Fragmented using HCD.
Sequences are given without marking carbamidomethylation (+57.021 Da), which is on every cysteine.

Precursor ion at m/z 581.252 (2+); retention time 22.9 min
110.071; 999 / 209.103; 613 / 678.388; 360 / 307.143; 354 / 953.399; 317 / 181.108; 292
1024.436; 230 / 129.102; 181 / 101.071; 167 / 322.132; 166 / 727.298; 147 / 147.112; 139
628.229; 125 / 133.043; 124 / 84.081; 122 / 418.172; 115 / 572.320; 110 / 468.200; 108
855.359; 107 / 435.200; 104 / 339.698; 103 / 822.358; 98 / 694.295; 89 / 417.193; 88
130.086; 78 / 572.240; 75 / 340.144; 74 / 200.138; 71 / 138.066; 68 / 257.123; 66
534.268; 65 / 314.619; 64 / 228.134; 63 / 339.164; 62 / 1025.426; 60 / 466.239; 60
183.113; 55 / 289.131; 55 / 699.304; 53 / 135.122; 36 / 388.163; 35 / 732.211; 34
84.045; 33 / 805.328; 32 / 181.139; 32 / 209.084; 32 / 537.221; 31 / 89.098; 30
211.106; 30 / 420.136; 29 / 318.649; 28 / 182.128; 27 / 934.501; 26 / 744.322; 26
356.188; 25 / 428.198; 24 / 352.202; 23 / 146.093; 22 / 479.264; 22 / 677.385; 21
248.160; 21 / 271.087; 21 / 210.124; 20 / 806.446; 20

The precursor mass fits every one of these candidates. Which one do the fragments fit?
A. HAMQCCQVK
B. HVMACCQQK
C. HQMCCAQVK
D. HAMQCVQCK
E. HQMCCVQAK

HAMQCVQCK, listed as D.

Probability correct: 99%
Assigned peaks:
m/z 84.045: immonium Q-NH3
m/z 84.081: immonium K-NH3
m/z 101.071: immonium Q
m/z 110.071: immonium H
m/z 129.102: y1-H2O
m/z 130.086: y1-NH3
m/z 133.043: immonium C(cam)
m/z 147.112: y1
m/z 181.108: a2
m/z 200.138: int. VQ-CO
m/z 209.103: b2
m/z 228.134: int. VQ
m/z 289.131: y2-H2O
m/z 307.143: y2
m/z 314.619: b5 2+
m/z 322.132: b3-H2O
m/z 340.144: b3
m/z 388.163: int. QCV
m/z 417.193: y3-H2O
m/z 418.172: y3-NH3
m/z 420.136: int. MQC
m/z 435.200: y3
m/z 468.200: b4
m/z 534.268: y4
m/z 572.240: prec-H2O 2+
m/z 628.229: b5
m/z 694.295: y5
m/z 699.304: a6
m/z 727.298: b6
m/z 805.328: y6-NH3
m/z 822.358: y6
m/z 855.359: b7
m/z 953.399: y7
m/z 1024.436: y8